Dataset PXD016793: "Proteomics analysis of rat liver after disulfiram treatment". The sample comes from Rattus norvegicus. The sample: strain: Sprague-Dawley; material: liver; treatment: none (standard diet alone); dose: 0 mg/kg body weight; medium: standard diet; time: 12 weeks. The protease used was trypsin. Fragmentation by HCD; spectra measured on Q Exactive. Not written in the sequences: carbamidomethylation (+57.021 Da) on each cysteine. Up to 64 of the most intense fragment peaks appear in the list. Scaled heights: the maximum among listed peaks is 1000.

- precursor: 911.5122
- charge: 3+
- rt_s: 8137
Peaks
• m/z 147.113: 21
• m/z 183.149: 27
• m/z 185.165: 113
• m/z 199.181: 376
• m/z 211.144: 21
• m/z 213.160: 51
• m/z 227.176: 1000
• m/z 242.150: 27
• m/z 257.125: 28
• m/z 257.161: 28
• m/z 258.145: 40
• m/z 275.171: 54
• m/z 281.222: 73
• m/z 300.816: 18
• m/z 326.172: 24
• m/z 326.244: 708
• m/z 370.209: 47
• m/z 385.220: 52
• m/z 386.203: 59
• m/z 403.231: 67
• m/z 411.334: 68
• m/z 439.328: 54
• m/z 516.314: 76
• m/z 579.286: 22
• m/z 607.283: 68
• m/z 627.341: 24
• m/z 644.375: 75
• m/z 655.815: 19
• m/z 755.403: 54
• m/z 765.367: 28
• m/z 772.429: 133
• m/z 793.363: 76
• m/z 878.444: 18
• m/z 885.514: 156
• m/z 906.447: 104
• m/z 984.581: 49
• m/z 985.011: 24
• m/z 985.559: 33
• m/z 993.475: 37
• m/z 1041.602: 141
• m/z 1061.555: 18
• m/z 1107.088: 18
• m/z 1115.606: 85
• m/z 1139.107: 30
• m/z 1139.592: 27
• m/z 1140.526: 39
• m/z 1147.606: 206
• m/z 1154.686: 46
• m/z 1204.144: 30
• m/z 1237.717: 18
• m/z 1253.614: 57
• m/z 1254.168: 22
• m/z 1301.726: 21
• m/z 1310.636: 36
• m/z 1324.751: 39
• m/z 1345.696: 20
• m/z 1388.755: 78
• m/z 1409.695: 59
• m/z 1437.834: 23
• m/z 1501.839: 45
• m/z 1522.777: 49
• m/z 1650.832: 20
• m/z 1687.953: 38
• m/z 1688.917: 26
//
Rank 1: LLVIPIDGSHWLSM(+15.99)LGVIQQLQQK
How sure: confident, 99%
Mods: oxidation on M14
Molecular formula: C125H206N32O34S
Calculated monoisotopic mass: 2731.5095 Da
Error: +1.9 ppm
Explained intensity: 82%
Source protein: UDP-glucuronosyltransferase 1A1 (Ugt1a1, Q64550)
Position in protein: 32-55
Interpreted peaks:
y1: 147.11
int IP-CO: 183.15
int LV-CO: 185.17
a2: 199.18
int IP: 211.14
int LV: 213.16
b2: 227.18
int IQ: 242.15
int QQ: 257.13
y2-H2O: 257.16
y2-NH3: 258.15
y2: 275.17
int PID: 326.17
b3: 326.24
int IQQ: 370.21
y3-H2O: 385.22
y3-NH3: 386.20
y3: 403.23
a4: 411.33
b4: 439.33
y4: 516.31
int PIDGSH: 607.28
y5-NH3: 627.34
y5: 644.38
y6-NH3: 755.40
y6: 772.43
y7: 885.51
y8: 984.58
y17 2+: 985.01
y9: 1041.60
y20-CH4SO 2+: 1115.61
y20 2+: 1147.61
y10: 1154.69
y21 2+: 1204.14
y11: 1301.73
y12-CH4SO: 1324.75
y12: 1388.76
y13-CH4SO: 1437.83
y13: 1501.84